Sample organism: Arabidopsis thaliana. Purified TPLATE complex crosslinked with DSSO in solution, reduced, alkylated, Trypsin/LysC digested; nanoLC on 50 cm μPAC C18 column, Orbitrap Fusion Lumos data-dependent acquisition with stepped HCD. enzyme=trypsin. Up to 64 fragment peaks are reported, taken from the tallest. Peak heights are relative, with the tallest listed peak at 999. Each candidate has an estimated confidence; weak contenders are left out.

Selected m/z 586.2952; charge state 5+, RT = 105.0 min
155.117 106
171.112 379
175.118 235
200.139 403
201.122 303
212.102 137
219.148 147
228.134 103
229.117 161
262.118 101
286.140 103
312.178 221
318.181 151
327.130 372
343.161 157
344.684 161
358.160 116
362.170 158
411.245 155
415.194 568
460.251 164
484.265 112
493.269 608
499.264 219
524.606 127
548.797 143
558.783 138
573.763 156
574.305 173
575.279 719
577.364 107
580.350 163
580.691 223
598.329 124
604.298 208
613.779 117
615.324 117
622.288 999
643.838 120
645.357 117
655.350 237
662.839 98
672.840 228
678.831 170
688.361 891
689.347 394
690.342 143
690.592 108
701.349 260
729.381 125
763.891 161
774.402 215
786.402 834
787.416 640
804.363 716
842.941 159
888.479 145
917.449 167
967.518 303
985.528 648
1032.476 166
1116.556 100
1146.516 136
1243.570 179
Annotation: 622.288 y10^2, 786.402 b14^2, 804.363 y6, 415.194 y10^3, 171.112 b2, 327.130 internal-PND, 201.122 internal-LD-CO, 655.350 b12^2, 175.118 y1, 312.178 y2, 499.264 b9^2, 1243.570 y10, 574.305 y4, 678.831 y11^2, 917.449 y7, 1032.476 y8, 229.117 internal-LD, 842.941 b15^2, 343.161 internal-NDI, 573.763 y9^2, 411.245 y3, 548.797 b10^2, 212.102 internal-PN, 1146.516 y9, 524.606 b14^3, 598.329 b11^2, 615.324 b6-H2O, 613.779 y10-NH3^2, 286.140 b3, 262.118 internal-NF
Best match: GLDIPHVAH[Carbamidomethyl]VVNFDLPNDIDDYVHR (confidence 45%); alternatively GLDIPH[Carbamidomethyl]VAHVVNFDLPNDIDDYVHR (confidence 15%)